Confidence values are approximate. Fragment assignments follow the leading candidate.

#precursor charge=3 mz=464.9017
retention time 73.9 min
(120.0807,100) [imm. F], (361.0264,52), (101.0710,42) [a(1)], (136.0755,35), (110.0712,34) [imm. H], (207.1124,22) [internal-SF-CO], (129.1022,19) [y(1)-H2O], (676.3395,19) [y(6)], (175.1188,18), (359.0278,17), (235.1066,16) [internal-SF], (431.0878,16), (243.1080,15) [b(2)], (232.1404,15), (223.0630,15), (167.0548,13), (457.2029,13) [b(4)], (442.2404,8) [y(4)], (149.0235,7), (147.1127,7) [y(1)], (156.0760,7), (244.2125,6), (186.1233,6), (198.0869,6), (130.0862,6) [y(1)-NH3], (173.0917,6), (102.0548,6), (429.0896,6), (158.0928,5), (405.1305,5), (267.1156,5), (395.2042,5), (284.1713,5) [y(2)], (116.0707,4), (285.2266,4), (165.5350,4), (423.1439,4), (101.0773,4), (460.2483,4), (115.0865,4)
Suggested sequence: [+57.0215]-ANVDFLSFSAHK
Match probability: 70%

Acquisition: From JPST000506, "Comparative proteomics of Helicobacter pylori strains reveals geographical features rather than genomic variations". Sample conditions: organism: Helicobacter pylori. Cleaved with trypsin.